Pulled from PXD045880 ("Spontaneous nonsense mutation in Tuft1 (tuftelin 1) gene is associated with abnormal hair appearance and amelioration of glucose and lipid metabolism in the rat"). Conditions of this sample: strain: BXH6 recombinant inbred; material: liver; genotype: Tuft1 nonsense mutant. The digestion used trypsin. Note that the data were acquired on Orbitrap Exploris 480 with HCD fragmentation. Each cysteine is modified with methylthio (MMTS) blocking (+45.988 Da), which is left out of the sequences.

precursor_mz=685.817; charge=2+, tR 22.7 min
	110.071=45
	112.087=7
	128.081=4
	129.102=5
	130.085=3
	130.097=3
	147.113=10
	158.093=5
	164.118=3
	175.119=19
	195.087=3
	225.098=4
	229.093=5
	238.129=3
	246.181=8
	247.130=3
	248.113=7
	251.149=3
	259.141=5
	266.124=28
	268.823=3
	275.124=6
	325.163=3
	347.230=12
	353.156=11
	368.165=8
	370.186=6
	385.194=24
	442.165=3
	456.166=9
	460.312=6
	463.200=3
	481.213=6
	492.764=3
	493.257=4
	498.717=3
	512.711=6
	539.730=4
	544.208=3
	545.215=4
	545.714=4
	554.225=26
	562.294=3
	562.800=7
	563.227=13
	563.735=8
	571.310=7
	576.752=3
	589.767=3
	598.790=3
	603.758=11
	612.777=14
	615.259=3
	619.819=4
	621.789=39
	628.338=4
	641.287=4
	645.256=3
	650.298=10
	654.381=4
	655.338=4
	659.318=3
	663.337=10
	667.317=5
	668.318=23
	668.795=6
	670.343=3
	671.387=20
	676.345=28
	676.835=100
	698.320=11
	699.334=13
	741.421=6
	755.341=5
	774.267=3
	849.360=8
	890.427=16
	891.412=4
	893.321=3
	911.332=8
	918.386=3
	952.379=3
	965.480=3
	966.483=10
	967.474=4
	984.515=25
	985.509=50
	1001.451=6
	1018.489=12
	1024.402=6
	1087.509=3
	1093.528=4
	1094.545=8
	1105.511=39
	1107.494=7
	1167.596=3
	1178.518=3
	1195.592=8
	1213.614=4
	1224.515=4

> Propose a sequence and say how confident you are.
AGHSQCSGHLTVK
Match confidence: near certain, 99%

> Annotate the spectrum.
  147.113 y1 +K
  246.181 y2 +V
  347.230 y3 +T
  460.312 y4 +L
  654.381 y6 +GH
  741.421 y7 +S
  890.427 y8 +C
  1018.489 y9 +Q
  1105.511 y10 +S
  621.789 y11^2 +H
  650.298 y12^2 +G
  266.124 b3 +AGH
  353.156 b4 +S
  481.213 b5 +Q
  774.267 b8 +CSG
  911.332 b9 +H
  456.166 b9^2
  1024.402 b10 +L
  512.711 b10^2
  563.227 b11^2 +T
  1224.515 b12 +V
  612.777 b12^2
  129.102 y1-H2O
  130.085 y1-NH3
  1001.451 y9-NH3
  1087.509 y10-H2O
  641.287 y12-H2O^2
  248.113 b3-H2O
  463.200 b5-H2O
  893.321 b9-H2O
  554.225 b11-H2O^2
  603.758 b12-H2O^2
  238.129 a3
  325.163 a4
  195.087 int GH
  225.098 int HS
  251.149 int HL
  110.071 Imm-H

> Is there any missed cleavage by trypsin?
No missed cleavages.

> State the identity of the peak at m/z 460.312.
m/z 460.312 is identified as y4, representing the last 4 residues (LTVK), charge 1+.